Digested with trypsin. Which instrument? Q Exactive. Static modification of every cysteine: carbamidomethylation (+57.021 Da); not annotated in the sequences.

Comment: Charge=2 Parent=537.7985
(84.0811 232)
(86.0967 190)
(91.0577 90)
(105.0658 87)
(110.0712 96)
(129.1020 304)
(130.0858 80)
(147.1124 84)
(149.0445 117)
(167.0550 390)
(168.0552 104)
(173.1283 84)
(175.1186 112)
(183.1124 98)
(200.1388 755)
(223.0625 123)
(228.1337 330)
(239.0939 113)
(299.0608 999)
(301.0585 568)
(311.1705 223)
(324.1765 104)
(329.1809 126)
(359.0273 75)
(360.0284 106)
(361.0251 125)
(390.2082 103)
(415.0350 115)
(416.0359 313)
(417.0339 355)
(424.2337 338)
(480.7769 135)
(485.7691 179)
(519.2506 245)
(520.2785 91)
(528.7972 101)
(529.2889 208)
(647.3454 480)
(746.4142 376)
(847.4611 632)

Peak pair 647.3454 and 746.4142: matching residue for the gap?
Here the gap is 99.0688, a match for valine (V) with its residue mass of 99.0684.

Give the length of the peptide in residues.
Peptide length = 9 residues.

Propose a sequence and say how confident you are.
NLTVKETNR
Probability correct: 99%

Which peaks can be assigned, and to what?
84.08 is imm(K-NH3), 86.10 is imm(L/I), 175.12 is y1, 200.14 is a2, 228.13 is b2, 311.17 is b3-H2O, 324.18 is y5++, 329.18 is b3, 390.21 is y3, 424.23 is y7++, 480.78 is y8++, 519.25 is y4, 528.80 is precursor-H2O++, 529.29 is precursor-NH3++, 647.35 is y5, 746.41 is y6, 847.46 is y7

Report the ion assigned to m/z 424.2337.
The m/z 424.2337 peak is y7++, meaning the last 7 residues (TVKETNR), charge 2+.

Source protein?
Proline-rich protein PRCC (PRCC, Q92733, Homo sapiens), residues 189 to 197; the same sequence is also encoded elsewhere (other genes: 1).